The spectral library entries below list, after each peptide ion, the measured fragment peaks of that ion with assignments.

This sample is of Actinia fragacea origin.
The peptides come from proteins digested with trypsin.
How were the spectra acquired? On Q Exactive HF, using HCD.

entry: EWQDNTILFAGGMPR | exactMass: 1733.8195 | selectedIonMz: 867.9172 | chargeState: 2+
m/z|интенсивность|отнесение
101.07|20|Q immonium
120.08|17|F immonium
129.10|12|
130.07|7|
130.09|7|
136.08|6|
157.06|10|
159.09|6|W immonium
175.11|5|
175.12|8|y1
185.09|7|
195.11|6|
203.07|8|
203.10|7|
213.09|5|
216.10|4|
217.13|32|
226.12|9|
228.13|5|
242.11|7|
244.17|13|
245.13|22|
260.12|6|
270.12|10|
272.17|17|y2
288.13|15|a2
297.12|7|
298.12|21|b2-H2O
298.14|5|
300.12|12|
302.15|11|
303.78|5|
303.80|4|
315.15|4|
316.13|10|b2
320.12|5|
341.11|5|
341.22|37|
344.15|6|
358.14|6|int(QDN)
373.19|9|
379.20|5|
391.23|6|
392.24|7|
417.18|75|
421.17|5|
424.15|7|
426.18|11|b3-H2O
438.27|100|
460.23|4|y4
504.21|9|
509.23|5|
517.25|23|y5
520.24|5|
522.22|4|
558.30|5|
579.29|4|
585.34|9|
588.29|27|y6
605.26|5|
619.23|6|
666.32|13|
678.32|8|
701.35|16|y13-H2O^2+
735.36|45|y7
738.28|7|
743.41|6|
756.30|7|b6-H2O
766.38|14|
766.89|26|
779.40|15|
848.44|63|y8
850.44|30|
961.52|23|y9
1013.50|55|
1018.51|4|
1062.57|29|y10
1094.49|6|
1095.50|6|
1112.57|12|
1115.59|53|
1136.49|6|
1176.61|11|y11
1206.52|5|
1207.52|10|
1213.62|14|
1228.63|6|
1231.62|5|
1274.62|8|y12-NH3
1287.64|13|
1288.64|15|
1291.64|43|y12
1320.62|4|
1328.66|11|
1402.68|7|y13-NH3
1419.70|10|y13
1434.70|5|
1435.70|5|
1532.74|5|
1533.73|6|
Confidence in the match: near certain

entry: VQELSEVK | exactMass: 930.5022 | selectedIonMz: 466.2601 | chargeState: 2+
m/z|интенсивность|отнесение
101.07|7|Q immonium
101.11|3|K immonium
102.06|6|E immonium
104.05|6|
110.07|8|
116.07|16|
117.10|41|
120.08|12|
129.10|28|y1-H2O
130.09|13|y1-NH3
131.08|100|
131.12|6|
132.08|3|
133.04|3|
136.08|27|
141.07|3|
143.12|9|
147.11|33|y1
159.08|51|
169.13|3|
171.11|4|
175.12|5|
183.11|6|
185.17|4|
187.07|8|
187.14|6|
194.08|8|
197.13|3|
199.07|12|
200.14|6|a2
201.12|30|
207.11|15|
210.83|4|
211.11|22|b2-NH3
213.09|3|
214.12|8|
215.14|3|
217.08|12|
225.12|3|
226.16|7|
228.13|33|b2
228.17|4|y2-H2O
229.12|4|
235.11|3|
241.08|5|
242.15|5|
243.13|4|
244.17|47|
246.18|36|y2
258.11|9|
274.10|16|
285.16|7|
286.14|5|
307.14|5|
312.16|8|int(ELS-H2O)
316.15|5|int(SEV)
326.17|5|
330.17|5|int(ELS)
345.14|3|
354.17|6|
357.18|7|b3
357.21|6|y3-H2O
371.19|4|int(QEL)
375.21|10|
375.23|5|y3
378.18|3|
400.18|12|
407.72|21|y7-H2O^2+
423.19|7|
438.31|5|
441.20|12|
455.23|5|
459.21|9|int(ELSE)
462.26|30|y4
472.22|3|
489.25|18|
531.22|5|
552.23|4|
569.26|5|
575.34|24|y5
587.26|3|
588.32|17|
606.25|4|
614.35|3|
659.35|18|
685.36|4|
686.37|12|y6-H2O
689.40|7|
696.36|6|
702.30|5|
704.38|67|y6
718.33|5|
719.33|5|
757.35|3|
762.33|4|
774.38|46|
814.43|5|y7-H2O
815.41|31|y7-NH3
832.44|17|y7
845.42|4|
Confidence in the match: near certain